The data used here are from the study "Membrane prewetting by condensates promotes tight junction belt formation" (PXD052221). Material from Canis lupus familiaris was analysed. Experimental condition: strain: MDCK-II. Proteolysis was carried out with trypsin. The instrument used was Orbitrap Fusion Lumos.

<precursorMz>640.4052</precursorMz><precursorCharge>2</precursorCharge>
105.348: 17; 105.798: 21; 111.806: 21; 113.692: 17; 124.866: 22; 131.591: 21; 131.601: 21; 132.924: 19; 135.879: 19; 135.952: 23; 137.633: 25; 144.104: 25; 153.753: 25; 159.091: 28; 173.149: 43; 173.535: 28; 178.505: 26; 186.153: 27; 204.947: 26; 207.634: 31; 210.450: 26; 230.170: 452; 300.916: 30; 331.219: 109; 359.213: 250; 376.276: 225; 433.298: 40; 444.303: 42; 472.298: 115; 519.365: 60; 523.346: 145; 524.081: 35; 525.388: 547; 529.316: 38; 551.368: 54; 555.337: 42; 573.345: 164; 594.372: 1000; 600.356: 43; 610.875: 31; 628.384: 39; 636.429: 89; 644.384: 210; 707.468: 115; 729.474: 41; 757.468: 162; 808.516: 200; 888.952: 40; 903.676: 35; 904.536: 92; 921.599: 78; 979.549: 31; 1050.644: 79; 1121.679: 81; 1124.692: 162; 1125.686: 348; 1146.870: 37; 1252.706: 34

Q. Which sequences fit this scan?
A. (tmt)-ELTALFK(tmt) [0.99]

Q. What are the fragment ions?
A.
whole tag 230.170
a1 331.219
b1 359.213
y1 376.276
a2 444.303
b2 472.298
y2 523.346
b3-H2O 555.337
b3 573.345
y3 636.429
b4 644.384
y4 707.468
a5 729.474
b5 757.468
y5 808.516
b6 904.536
y6 921.599

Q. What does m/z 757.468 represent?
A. At m/z 757.468: b5, corresponding to the first 5 residues (ELTAL), charge 1+.

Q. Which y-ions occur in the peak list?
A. y1, y2, y3, y4, y5 and y6.